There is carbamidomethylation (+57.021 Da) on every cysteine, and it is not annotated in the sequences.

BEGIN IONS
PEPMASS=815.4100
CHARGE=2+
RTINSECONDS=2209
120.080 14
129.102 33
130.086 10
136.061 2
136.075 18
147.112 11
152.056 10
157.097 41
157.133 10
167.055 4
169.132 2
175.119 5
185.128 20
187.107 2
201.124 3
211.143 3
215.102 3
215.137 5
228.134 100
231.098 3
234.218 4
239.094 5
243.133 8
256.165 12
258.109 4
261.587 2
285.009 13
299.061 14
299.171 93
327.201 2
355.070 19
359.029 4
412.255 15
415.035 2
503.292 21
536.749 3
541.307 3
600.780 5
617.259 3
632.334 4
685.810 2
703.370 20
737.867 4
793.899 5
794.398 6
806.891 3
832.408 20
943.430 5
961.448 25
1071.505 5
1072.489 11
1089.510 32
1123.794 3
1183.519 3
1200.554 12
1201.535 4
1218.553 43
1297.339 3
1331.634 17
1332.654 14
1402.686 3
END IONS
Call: [+43.0058]-LAALEQEEAEAREK (confident, 99%)
PTMs: carbamylation on the N-terminus; Molecular formula: C67H112N20O27; Share of listed intensity explained: 76%; Protein's organism: Homo sapiens; Stretches of unproven order: A11-E13
Fragment ions: 228.134: b2; 299.171: b3; 1218.553: y10; 157.097: b1; 129.102: a1; 1089.510: y9; 961.448: y8; 503.292: y4; 703.370: y6; 185.128: internal AL; 832.408: y7; 1331.634: y11; 412.255: b4; 1200.554: y10-H2O; 256.165: internal AAL; 1072.489: y9-NH3; 147.112: y1; 157.133: internal AL-CO; 130.086: y1-NH3; 243.133: internal LE; 600.780: y10-H2O²⁺; 215.137: internal LE-CO; 1071.505: y9-H2O; 258.109: internal EQ; 632.334: y5; 1201.535: y10-NH3; 1402.686: y12; 536.749: y9-NH3²⁺; 806.891: p-NH3²⁺

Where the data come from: Derived from Homo sapiens. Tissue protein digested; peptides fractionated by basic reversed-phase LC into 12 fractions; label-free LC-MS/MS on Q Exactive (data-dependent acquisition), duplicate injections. The sample: material: lung tissue; clinical group: adjacent non-tumor lung; method: label-free LC-MS/MS, Q Exactive, basic reversed-phase fractionation; fraction: bRPLC fraction 05. The proteins had been digested by trypsin. Fragmentation = HCD.